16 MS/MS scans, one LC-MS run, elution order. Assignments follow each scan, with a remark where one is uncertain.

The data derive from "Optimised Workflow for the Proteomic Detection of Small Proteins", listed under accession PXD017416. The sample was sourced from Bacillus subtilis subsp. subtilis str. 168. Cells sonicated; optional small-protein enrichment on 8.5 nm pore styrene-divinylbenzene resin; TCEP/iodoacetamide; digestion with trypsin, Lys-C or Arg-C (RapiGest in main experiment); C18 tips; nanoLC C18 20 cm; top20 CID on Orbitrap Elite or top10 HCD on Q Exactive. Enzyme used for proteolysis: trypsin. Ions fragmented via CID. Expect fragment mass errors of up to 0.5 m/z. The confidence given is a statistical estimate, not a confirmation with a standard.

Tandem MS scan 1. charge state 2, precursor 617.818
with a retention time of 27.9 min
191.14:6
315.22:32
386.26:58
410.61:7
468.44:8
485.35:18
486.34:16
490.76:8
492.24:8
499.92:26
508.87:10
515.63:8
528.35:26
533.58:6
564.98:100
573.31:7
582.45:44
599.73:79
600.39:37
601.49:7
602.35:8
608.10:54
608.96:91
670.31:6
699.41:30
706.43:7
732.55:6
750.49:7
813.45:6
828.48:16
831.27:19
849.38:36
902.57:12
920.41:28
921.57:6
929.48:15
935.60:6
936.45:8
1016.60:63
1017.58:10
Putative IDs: {"AFSTEDVVAPAK": "very strong"}
Calculated mass: 1233.6241 Da
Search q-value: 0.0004
Source protein: Large ribosomal subunit protein uL10 (rplJ, P42923)
Annotated peaks: a2 (191.14); y3 (315.22); y4 (386.26); y5 (485.35); y10-H2O++ (499.92); y10++ (508.87); y11-H2O++ (573.31); y11++ (582.45); parent-H2O++ (608.96); y7 (699.41); b7 (750.49); y8 (828.48); b8-H2O (831.27); b8 (849.38); b9-H2O (902.57); b9 (920.41); b9 iso1 (921.57); y9 (929.48); y10 (1016.60)

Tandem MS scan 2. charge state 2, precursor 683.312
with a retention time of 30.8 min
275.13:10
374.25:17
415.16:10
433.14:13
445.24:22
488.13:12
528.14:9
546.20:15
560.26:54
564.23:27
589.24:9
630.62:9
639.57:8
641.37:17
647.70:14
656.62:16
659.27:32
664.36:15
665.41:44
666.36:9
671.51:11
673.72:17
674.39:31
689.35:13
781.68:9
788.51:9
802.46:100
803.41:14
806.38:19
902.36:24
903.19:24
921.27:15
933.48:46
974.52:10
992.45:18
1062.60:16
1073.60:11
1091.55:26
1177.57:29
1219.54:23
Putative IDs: {"STDEMLEDAVQK": "very strong"}
Calculated mass: 1364.6130 Da
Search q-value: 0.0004
Source protein: Pyruvate kinase (pyk, P80885)
Annotated peaks: y2 (275.13); y3 (374.25); b4-H2O (415.16); b4 (433.14); y4 (445.24); b5-H2O (546.20); y5 (560.26); b5 (564.23); y10++ (589.24); b6-H2O (659.27); parent-H2O++ (674.39); y6 (689.35); y7 (802.46); y7 iso1 (803.41); b7 (806.38); b8 (921.27); y8 (933.48); b9 (992.45); y9 (1062.60); b10 (1091.55); y10 (1177.57); b11 (1219.54)

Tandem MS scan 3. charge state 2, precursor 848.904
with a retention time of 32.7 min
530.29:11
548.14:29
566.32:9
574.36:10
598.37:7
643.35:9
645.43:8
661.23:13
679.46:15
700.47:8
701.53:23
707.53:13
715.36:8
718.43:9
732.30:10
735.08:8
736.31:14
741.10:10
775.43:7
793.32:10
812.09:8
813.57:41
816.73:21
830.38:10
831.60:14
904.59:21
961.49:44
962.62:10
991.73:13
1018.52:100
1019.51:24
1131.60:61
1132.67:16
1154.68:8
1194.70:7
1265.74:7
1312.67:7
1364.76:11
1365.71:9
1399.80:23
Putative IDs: {"DTYSVIGGGDSAAAVE(+57.02)K": "moderate", "DTYSVIGGGDSAAAVEK(+57.02)": "very weak"}
Annotated peaks, taking the likeliest candidate: b5-H2O (548.14); b5 (566.32); y5 (574.36); y6 (645.43); b6-H2O (661.23); b6 (679.46); y7-NH3 (715.36); b7-H2O (718.43); y7 (732.30); b7 (736.31); y15++ (741.10); b8-H2O (775.43); b8 (793.32); y8-NH3 (830.38); y9 (904.59); y10 (961.49); y10 iso1 (962.62); y11 (1018.52); y11 iso1 (1019.51); y12 (1131.60); y12 iso1 (1132.67); b13 (1194.70); b14 (1265.74); b15 (1364.76); b15 iso1 (1365.71)

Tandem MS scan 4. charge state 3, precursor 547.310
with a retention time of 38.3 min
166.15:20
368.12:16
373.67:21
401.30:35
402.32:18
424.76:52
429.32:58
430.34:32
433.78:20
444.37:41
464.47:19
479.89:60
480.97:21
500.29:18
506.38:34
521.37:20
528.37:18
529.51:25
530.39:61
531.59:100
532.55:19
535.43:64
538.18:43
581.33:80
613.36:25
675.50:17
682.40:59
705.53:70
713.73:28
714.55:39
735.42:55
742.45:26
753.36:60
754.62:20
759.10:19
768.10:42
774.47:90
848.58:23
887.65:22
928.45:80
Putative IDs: {"LVDHPLVIATPHLGAS": "strong"}
Calculated mass: 1638.9093 Da
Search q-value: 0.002
Source protein: D-3-phosphoglycerate dehydrogenase (serA, P35136)
Annotated peaks: y9++ (433.78); b8++ (444.37); b9++ (479.89); b10-H2O++ (521.37); b10++ (530.39); y6 (581.33); b6 (675.50); y7 (682.40); y14++ (714.55); y8 (753.36); b15-H2O++ (759.10); b15++ (768.10); b7 (774.47); b8 (887.65)

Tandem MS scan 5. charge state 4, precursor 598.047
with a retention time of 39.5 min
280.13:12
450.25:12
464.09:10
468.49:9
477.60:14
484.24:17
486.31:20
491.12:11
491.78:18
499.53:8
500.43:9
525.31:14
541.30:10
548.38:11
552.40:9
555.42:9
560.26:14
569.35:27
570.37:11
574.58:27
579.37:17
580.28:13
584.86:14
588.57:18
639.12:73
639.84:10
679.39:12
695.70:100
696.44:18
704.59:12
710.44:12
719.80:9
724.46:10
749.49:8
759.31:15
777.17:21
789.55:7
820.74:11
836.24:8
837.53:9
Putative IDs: {"LFRFANSYLEVMNERENQ(+0.98)K": "very weak", "LFRFANSYLEVMN(+0.98)ERENQK": "very weak", "LFRFANSYLEVMNEREN(+0.98)QK": "very weak"}
Source protein: Uncharacterized protein YjlC (yjlC, O34633)
Annotated peaks, taking the likeliest candidate: b8++ (500.43); y8++ (525.31); y10++ (639.12); y11++ (695.70); b6 (749.49); y13++ (820.74); b7 (836.24)

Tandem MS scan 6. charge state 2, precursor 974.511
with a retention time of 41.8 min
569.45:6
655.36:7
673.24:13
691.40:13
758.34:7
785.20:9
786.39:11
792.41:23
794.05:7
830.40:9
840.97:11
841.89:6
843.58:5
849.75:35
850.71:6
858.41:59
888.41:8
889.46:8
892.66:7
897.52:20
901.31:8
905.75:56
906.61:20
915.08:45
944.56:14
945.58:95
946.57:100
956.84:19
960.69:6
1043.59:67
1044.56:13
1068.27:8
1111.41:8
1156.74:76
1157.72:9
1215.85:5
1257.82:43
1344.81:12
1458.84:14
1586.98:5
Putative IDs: {"AVIERFNNVLTSNGAEIT": "very strong"}
Calculated mass: 1947.0062 Da
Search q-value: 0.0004
Source protein: Small ribosomal subunit protein bS6 (rpsF, P21468)
Annotated peaks: b5 (569.45); b12++ or y7-H2O (673.24); y7 (691.40); y8 (792.41); b15++ (794.05); b7 (830.40); b16++ (858.41); y9-NH3 (888.41); y16++ (889.46); y9 (905.75); y9 iso1 (906.61); b17++ (915.08); b8 (944.56); b9 (1043.59); b9 iso1 (1044.56); b10 (1156.74); b10 iso1 (1157.72); b11 (1257.82); b12 (1344.81); b13 (1458.84); b15 (1586.98)

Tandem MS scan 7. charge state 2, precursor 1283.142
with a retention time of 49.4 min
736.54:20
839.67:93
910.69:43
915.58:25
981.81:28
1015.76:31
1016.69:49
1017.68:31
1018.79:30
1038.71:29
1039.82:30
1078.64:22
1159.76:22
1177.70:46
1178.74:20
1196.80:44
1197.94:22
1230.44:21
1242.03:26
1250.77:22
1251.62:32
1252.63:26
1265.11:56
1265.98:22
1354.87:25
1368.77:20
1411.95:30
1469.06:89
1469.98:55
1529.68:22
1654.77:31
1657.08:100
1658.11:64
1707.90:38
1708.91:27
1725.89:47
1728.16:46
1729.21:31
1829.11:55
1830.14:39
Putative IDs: {"GADM(+15.99)VFVTAGMGGGTGTGAAPVIAQIAK isolated at M+1": "strong"}
Calculated mass: 2563.2774 Da
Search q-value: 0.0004
Source protein: Cell division protein FtsZ (ftsZ, P17865)
Annotated peaks: b7 (736.54); y8 (839.67); y9 (910.69); y10 (981.81); y11 (1038.71); b11-H2O (1078.64); y13 (1196.80); y13 iso1 (1197.94); y15 (1354.87); b15 (1368.77); y16 (1411.95); y17 (1469.06); y17 iso1 (1469.98); b19 (1654.77); y19 (1657.08); y19 iso1 (1658.11); b20-H2O (1707.90); b20-H2O iso1 (1708.91); b20 (1725.89); y20 (1728.16); y20 iso1 (1729.21); y21 (1829.11); y21 iso1 (1830.14)

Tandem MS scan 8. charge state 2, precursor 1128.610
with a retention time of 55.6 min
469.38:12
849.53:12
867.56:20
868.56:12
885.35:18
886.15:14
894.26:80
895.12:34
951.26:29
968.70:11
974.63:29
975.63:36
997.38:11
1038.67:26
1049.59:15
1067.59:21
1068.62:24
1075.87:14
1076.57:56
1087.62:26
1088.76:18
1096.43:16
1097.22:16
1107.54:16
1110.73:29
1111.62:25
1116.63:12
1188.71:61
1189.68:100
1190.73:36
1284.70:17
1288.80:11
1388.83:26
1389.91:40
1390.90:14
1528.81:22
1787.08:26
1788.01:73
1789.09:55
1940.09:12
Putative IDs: {"LLEIPSDVTVTLNDN(+0.98)NTVAVK": "very weak", "LLEIPSDVTVTLN(+0.98)DNNTVAVK": "very weak", "LLEIPSDVTVTLNDNN(+0.98)TVAVK": "very weak"}
Source protein: Large ribosomal subunit protein uL6 (rplF, P46898)
Annotated peaks, taking the likeliest candidate: b4 (469.38); b8-H2O (849.53); b8 (867.56); b8 iso1 (868.56); y17++ (894.26); y18++ (951.26); b9 (968.70); y9 (975.63); b10-H2O (1049.59); b10 (1067.59); y11 (1189.68); y11 iso1 (1190.73); y12 (1288.80); y13 (1389.91); y13 iso1 (1390.90); y17 (1788.01); y17 iso1 (1789.09); b18 (1940.09)

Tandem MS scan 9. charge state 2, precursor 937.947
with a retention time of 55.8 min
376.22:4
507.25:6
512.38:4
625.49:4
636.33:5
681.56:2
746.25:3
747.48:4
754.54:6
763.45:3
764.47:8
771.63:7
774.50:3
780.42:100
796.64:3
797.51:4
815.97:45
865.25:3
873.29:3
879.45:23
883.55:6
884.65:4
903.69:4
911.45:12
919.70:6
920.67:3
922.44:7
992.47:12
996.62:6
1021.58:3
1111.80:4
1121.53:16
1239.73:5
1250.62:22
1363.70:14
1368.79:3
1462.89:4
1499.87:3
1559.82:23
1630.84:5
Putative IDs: {"MIAPVLEELDQEMGD(+57.02)K": "weak", "MIAPVLEELDQEMGDK(+57.02)": "very weak"}
Annotated peaks, taking the likeliest candidate: y3 (376.22); y4 (507.25); b5 (512.38); b6 (625.49); y5 (636.33); y6-NH3 (747.48); b7 (754.54); y6 (764.47); y13-H2O++ (771.63); y13++ (780.42); y14++ (815.97); y7 (879.45); b8 (883.55); b8 iso1 (884.65); y8 (992.47); b9 (996.62); b10 (1111.80); y9 (1121.53); b11 (1239.73); y10 (1250.62); y11 (1363.70); b12 (1368.79); y12 (1462.89); b13 (1499.87); y13 (1559.82); y14 (1630.84)

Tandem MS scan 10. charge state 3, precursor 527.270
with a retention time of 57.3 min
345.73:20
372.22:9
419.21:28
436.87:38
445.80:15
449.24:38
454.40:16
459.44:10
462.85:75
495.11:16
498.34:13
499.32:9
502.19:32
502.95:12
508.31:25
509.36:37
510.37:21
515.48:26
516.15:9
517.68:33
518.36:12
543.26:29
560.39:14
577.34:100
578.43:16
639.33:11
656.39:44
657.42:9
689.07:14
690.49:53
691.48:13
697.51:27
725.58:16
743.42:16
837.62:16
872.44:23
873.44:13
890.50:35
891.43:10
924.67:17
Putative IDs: {"DANEIISFIQNSTK": "very strong"}
Calculated mass: 1578.7890 Da
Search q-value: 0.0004
Source protein: 2,3,4,5-tetrahydropyridine-2,6-dicarboxylate N-acetyltransferase (dapH, O34981)
Annotated peaks: y6++ (345.73); b7++ (372.22); y7++ (419.21); b8-H2O++ (436.87); b8++ (445.80); y4 (449.24); y8++ (462.85); b9++ (502.19); b5 (543.26); y5 (577.34); y5 iso1 (578.43); b6-NH3 (639.33); b6 (656.39); b6 iso1 (657.42); y6 (690.49); y6 iso1 (691.48); y12++ (697.51); b7 (743.42); y7 (837.62); b8-H2O (872.44); b8-H2O iso1 (873.44); b8 (890.50); b8 iso1 (891.43); y8 (924.67)

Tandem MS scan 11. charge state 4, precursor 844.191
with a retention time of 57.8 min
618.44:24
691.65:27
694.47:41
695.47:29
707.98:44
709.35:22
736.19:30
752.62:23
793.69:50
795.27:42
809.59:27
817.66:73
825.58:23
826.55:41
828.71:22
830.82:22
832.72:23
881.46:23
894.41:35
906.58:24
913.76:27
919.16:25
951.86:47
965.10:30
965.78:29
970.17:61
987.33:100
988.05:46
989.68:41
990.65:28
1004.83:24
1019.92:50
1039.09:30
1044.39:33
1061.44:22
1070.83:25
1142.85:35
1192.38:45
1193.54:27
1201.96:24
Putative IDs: {"SLRQIVTATGDGSIAAQSVQHYVEELQETLK isolated at M+2": "very weak", "SLRQIVTATGDGSIAAQ(+0.98)SVQHYVEELQETLK isolated at M+1": "very weak", "SLRQIVTATGDGSIAAQSVQ(+0.98)HYVEELQETLK isolated at M+1": "very weak"}
Annotated peaks, taking the likeliest candidate: y5 (618.44); b21+++ (707.98); b15++ (736.19); b23+++ (795.27); b25+++ (881.46); b26+++ (919.16); y16++ (951.86); y17++ (987.33); y8 (989.68); y8 iso1 (990.65); b28+++ (1004.83); b21++ (1061.44); b22++ or b11 (1142.85); b23++ (1192.38); y22++ (1201.96)

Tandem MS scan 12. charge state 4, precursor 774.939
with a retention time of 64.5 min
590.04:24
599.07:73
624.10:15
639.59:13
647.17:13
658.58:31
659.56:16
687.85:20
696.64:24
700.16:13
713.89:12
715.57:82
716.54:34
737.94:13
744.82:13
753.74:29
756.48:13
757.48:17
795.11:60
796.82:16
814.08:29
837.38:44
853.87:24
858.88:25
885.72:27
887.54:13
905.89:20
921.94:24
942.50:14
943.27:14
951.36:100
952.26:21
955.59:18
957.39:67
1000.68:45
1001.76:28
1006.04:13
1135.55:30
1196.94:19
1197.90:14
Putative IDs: {"EVPVGEELIGRIVNPLGQPVDGLGPILTSK": "strong"}
Calculated mass: 3095.7231 Da
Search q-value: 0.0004
Source protein: ATP synthase subunit alpha (atpA, P37808)
Annotated peaks: y12++ (599.07); b12++ (647.17); y6 (658.58); y6 iso1 (659.56); b13++ (696.64); y7 (715.57); y7 iso1 (716.54); b14++ (753.74); y16++ (796.82); y17++ (853.87); b16++ (858.88); y9 (885.72); b18++ (951.36); y10 (1000.68); y10 iso1 (1001.76); b22++ (1135.55); y12 (1196.94); y12 iso1 (1197.90)

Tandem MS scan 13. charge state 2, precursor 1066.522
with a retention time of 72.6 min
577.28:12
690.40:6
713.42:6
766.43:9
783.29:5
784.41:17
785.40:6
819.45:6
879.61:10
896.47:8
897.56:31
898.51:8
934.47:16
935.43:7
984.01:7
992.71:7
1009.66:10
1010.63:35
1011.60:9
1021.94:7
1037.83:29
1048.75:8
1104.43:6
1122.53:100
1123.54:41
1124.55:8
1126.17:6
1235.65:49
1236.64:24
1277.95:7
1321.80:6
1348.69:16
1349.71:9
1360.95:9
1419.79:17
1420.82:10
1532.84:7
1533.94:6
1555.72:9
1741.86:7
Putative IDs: {"ELQ(+0.98)DIIAILGMDELGEEDK": "strong"}
Calculated mass: 2131.0242 Da
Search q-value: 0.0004
Source protein: ATP synthase subunit beta (atpD, P37809)
Annotated peaks: y5 (577.28); y6 (690.40); b6 (713.42); b7-H2O (766.43); b7 (784.41); b7 iso1 (785.40); y7 (819.45); b8-H2O (879.61); b8 (897.56); b8 iso1 (898.51); y8 (934.47); y8 iso1 (935.43); b9-H2O (992.71); b9 (1010.63); b9 iso1 (1011.60); y10-H2O (1104.43); y10 (1122.53); y10 iso1 (1123.54); y11 (1235.65); y11 iso1 (1236.64); y12 (1348.69); y12 iso1 (1349.71); y13 (1419.79); y13 iso1 (1420.82); y14 (1532.84); y14 iso1 (1533.94); b14 (1555.72); b16 (1741.86)

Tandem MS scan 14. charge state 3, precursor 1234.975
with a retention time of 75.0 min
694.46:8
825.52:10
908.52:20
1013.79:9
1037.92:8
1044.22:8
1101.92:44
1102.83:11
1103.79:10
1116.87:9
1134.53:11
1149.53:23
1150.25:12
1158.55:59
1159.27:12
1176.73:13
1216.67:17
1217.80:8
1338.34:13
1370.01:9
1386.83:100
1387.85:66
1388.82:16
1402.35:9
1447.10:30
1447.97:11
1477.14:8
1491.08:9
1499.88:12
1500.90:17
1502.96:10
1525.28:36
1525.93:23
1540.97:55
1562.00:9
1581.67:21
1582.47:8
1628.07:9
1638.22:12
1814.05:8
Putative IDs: {"LGANAILGVSMAC(+57.02)ARAAADFLQ(+0.98)IPLYQYLGGFNSK isolated at M+1": "moderate"}
Annotated peaks: y9 (1013.79); b22++ (1101.92); b23++ (1158.55); y10 (1176.73); y24++ (1338.34); y12 (1386.83); y12 iso1 (1387.85); y26++ (1447.10); b28++ (1491.08); y13 (1499.88); y28++ (1525.28); b17 (1628.07); y30++ (1638.22); b19 (1814.05)

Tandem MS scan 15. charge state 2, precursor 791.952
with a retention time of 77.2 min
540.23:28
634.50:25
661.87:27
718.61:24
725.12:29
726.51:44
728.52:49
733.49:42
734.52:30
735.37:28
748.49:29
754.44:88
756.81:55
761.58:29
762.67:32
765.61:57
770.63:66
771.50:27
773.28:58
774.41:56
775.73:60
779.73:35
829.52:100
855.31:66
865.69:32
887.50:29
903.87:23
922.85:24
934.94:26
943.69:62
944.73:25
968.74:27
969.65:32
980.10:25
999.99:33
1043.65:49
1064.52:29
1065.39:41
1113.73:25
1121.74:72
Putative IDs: {"DVVLLDVTPLSLGIE": "weak"}
Annotated peaks: b5 (540.23); y7 (728.52); b7 (754.44); y8 (829.52); y10 (1043.65)

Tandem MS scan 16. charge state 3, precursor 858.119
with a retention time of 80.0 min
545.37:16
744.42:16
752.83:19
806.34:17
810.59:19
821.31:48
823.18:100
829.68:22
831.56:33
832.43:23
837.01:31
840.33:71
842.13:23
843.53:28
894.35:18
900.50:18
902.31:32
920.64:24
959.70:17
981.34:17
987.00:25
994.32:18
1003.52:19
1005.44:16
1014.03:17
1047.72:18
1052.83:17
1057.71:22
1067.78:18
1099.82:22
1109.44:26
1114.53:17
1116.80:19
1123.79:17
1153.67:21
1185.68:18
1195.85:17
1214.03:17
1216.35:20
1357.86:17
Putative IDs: {"AMLEDIAVLTGGE(+57.02)VITEDLGLDLK": "very weak", "AMLE(+57.02)DIAVLTGGEVITEDLGLDLK": "very weak", "AMLED(+57.02)IAVLTGGEVITEDLGLDLK": "very weak"}
Annotated peaks, taking the likeliest candidate: y5 (545.37); b7 (744.42); b8 (843.53); b17++ (900.50); y8 (902.31); y9 (1003.52); b10 (1057.71); b21++ (1099.82); b11 (1114.53); y10 (1116.80); b12-H2O (1153.67); y22++ (1185.68); b23++ (1214.03); b13 (1357.86)